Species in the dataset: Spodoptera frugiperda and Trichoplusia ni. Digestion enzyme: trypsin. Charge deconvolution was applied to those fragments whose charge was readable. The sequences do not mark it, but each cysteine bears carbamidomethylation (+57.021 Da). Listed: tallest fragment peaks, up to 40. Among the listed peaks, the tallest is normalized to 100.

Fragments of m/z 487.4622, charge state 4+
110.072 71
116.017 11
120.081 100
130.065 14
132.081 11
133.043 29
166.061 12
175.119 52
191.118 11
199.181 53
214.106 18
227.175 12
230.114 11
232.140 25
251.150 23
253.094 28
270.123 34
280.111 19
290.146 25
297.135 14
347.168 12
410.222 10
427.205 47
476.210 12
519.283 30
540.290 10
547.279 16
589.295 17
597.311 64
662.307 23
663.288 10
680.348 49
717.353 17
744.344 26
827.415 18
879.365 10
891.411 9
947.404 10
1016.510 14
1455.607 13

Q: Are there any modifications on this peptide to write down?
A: Yes, modified as follows: oxidation on M10.

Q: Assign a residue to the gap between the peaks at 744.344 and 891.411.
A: The gap comes to 147.067. The residue that fits is phenylalanine (F), residue mass 147.068.

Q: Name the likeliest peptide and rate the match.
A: QWIHDTDCFM[+15.9949]GLHDR [very high, 99%]

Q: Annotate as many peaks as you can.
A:
175.119  y1
290.146  y2
427.205  y3
214.106  y3++
540.290  y4
597.311  y5
744.344  y6
891.411  y7
680.348  y6-CH4SO
827.415  y7-CH4SO
1455.607  y12-CH4SO
297.135  b2-H2O
410.222  b3-H2O
547.279  b4-H2O
662.307  b5-H2O
663.288  b5-NH3
879.365  b7-NH3
251.150  int(IH)
253.094  int(HD)
110.072  imm. H
120.081  imm. F
133.043  imm. C(cam)